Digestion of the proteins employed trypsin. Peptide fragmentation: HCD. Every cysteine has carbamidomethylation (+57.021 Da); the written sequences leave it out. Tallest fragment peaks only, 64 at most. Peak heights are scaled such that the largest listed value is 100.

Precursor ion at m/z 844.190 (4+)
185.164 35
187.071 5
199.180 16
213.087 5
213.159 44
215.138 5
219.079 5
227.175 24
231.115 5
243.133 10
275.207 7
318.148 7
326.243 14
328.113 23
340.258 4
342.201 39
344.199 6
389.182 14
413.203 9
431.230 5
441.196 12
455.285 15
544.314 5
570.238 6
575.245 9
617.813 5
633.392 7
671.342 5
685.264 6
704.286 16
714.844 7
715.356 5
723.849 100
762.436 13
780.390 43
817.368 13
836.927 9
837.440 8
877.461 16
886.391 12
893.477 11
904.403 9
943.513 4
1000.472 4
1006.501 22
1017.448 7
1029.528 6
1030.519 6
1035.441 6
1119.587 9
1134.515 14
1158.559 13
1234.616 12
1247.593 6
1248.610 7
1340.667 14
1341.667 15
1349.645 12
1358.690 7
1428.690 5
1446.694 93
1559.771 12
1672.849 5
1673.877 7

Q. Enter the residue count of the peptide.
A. The peptide has 30 residues.

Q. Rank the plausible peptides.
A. VLELPYQGEELSMVILLPDDIEDESTGLKK (99%)

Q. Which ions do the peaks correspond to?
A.
* 185.164 = a2+
* 187.071 = int GE
* 199.180 = int IL-CO
* 213.087 = int PD
* 213.159 = b2+
* 215.138 = int LE-CO
* 219.079 = int SM
* 227.175 = int IL
* 231.115 = int MV
* 243.133 = int LE
* 275.207 = y2+
* 318.148 = int SMV
* 326.243 = int VIL
* 328.113 = int PDD
* 340.258 = int ILL
* 342.201 = b3+
* 344.199 = int MVI
* 389.182 = int PYQ
* 431.230 = int LSMV
* 441.196 = int LPDD
* 455.285 = b4+
* 570.238 = int PDDIE
* 575.245 = int PYQGE
* 617.813 = y11++
* 633.392 = y6+
* 685.264 = int PDDIED
* 704.286 = int PYQGEE
* 714.844 = y13-H2O++
* 723.849 = y13++
* 762.436 = y7+
* 780.390 = y14++
* 836.927 = y15++
* 877.461 = y8+
* 893.477 = y16++
* 1006.501 = y9+
* 1029.528 = b9+
* 1119.587 = y10+
* 1158.559 = b10+
* 1234.616 = y11+
* 1340.667 = b12-H2O+
* 1341.667 = b12-NH3+
* 1349.645 = y12+
* 1358.690 = b12+
* 1428.690 = y13-H2O+
* 1446.694 = y13+
* 1559.771 = y14+
* 1672.849 = y15+